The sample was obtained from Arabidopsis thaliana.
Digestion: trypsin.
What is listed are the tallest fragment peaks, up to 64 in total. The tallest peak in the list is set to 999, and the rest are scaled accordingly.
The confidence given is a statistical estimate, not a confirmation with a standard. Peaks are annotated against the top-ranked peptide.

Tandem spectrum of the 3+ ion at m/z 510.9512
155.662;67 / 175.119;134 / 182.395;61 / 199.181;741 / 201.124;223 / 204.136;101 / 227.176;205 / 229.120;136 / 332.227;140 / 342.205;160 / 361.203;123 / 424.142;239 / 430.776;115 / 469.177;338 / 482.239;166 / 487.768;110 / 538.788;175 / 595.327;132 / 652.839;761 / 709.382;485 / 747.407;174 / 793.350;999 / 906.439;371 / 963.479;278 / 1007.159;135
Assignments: y2 +GK at 204.14 | y3 +K at 332.23 | y7 at 747.41 | y9 +SE at 963.48 | y9++ at 482.24 | y10++ +I at 538.79 | y11++ +I at 595.33 | y12++ +D at 652.84 | y13++ +L at 709.38 | b2 +IL at 227.18 | b3 +D at 342.21 | a2 at 199.18 | internal-IS at 201.12 | internal-LD at 229.12
ID: ILDIISEKDGDKGK, probability 99%
Mods: none
Calculated monoisotopic mass: 1529.8301 Da
Intensity explained: 59%
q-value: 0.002